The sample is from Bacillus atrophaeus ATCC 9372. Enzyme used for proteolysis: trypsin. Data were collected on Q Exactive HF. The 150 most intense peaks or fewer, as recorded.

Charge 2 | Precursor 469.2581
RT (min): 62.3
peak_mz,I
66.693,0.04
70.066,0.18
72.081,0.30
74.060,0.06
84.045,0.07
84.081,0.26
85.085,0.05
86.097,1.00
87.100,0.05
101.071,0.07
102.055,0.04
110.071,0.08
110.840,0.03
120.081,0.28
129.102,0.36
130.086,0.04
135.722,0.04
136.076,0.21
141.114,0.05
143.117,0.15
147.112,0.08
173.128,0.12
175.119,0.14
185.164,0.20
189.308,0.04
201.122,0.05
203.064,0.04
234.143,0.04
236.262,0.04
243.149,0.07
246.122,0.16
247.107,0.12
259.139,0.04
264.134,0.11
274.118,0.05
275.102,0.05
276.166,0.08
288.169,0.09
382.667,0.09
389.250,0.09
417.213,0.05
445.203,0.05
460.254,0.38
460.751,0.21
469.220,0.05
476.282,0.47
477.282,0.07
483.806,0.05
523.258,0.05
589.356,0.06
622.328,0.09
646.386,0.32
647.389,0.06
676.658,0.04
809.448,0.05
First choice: QYGISLTR
Certainty: very strong
Monoisotopic mass: 936.5029 Da | Precursor mass error: -1.3 ppm | Explained intensity: 54% | Bond coverage: 6 of 7 | Species: Bacillus atrophaeus | Measured neutral mass: 936.502 Da
Peak annotations: {"74.060": "imm. T", "84.045": "imm. Q-NH3", "86.097": "imm. L/I", "87.100": "imm. L/I iso1", "101.071": "a1", "136.076": "imm. Y", "173.128": "internal IS-CO", "175.119": "y1", "201.122": "internal IS", "259.139": "y2-NH3", "264.134": "a2", "274.118": "b2-H2O", "275.102": "b2-NH3", "276.166": "y2", "389.250": "y3", "445.203": "b4-NH3", "460.254": "precursor-H2O^2", "460.751": "precursor-H2O^2 iso1", "476.282": "y4", "477.282": "y4 iso1", "646.386": "y6", "647.389": "y6 iso1", "809.448": "y7"}